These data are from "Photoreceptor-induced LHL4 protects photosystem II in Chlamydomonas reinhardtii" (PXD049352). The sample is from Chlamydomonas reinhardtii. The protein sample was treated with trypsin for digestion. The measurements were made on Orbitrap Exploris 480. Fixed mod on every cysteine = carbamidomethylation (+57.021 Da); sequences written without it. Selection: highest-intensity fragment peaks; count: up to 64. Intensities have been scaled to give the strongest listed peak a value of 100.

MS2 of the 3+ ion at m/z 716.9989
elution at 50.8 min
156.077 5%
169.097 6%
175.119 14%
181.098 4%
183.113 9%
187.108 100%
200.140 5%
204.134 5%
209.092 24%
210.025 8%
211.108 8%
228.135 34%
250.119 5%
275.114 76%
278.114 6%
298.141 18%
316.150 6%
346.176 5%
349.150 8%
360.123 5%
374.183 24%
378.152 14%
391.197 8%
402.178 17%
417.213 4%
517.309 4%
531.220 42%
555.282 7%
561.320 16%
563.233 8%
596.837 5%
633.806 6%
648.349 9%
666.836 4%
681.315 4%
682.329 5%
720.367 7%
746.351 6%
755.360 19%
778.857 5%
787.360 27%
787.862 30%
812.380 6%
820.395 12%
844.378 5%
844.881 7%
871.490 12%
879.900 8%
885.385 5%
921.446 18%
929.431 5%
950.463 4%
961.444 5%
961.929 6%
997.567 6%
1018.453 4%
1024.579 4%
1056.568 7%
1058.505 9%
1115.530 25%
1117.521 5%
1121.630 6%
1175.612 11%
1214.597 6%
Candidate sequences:
* INYANPDM[Oxidation]VGHTGDMAATVR (99%)
Chemical formula: C89H141N27O31S2
Error: +1.0 ppm
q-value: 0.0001
Residues whose order the peaks leave open: P6-D7, G13-D14, A16-V19
Peak identities: 175.119: y1 | 200.140: a2 | 211.108: b2-NH3 | 228.135: b2 | 349.150: int NYA | 360.123: int PDM[Oxidation] | 391.197: b3 | 517.309: y5 | 648.349: y6 | 681.315: y13++ | 746.351: y7-NH3 | 755.360: y15-CH4SO++ | 787.360: y15++ | 787.862: y15++ 13C | 812.380: y16-CH4SO++ | 820.395: y8 | 844.378: y16++ | 844.881: y16++ 13C | 879.900: y17++ | 921.446: y9 | 1018.453: y19++ | 1058.505: y10 | 1115.530: y11 | 1214.597: y12